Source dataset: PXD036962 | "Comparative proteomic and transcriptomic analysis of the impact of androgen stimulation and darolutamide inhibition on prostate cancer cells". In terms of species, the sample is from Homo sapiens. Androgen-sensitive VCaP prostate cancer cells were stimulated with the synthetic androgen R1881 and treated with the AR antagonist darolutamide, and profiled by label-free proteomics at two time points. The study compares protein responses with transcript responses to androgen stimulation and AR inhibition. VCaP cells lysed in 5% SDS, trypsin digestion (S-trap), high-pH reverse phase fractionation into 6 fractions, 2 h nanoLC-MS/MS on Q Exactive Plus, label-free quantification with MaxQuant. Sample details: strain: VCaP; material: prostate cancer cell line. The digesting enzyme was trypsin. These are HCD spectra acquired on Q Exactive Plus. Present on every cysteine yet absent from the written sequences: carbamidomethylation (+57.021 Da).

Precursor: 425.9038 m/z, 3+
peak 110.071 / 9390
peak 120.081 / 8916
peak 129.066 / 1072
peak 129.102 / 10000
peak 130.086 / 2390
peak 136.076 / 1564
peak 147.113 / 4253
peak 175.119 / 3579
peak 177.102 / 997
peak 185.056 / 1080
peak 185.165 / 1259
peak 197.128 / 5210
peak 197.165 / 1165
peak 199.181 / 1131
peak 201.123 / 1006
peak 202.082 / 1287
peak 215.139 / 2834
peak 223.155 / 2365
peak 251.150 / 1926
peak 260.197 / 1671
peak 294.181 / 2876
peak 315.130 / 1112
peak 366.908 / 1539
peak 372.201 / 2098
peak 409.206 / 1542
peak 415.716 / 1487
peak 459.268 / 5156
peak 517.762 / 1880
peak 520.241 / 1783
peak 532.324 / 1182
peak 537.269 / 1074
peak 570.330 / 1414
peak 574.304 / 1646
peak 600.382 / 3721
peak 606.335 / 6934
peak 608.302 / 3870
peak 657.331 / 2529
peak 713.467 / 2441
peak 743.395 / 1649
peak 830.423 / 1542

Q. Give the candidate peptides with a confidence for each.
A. KLGFSHFGNIR
Est. probability: 0.99
Not ruled out: -

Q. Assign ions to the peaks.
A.
ion	m/z
y1+	175.119
y4+	459.268
y5+	606.335
y6+	743.395
y6++	372.201
y7+	830.423
y7++	415.716
y9++	517.762
y10++	574.304
immonium H	110.071
immonium F	120.081

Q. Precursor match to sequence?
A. We calculate m/z 425.9034, so the error is +0.9 ppm.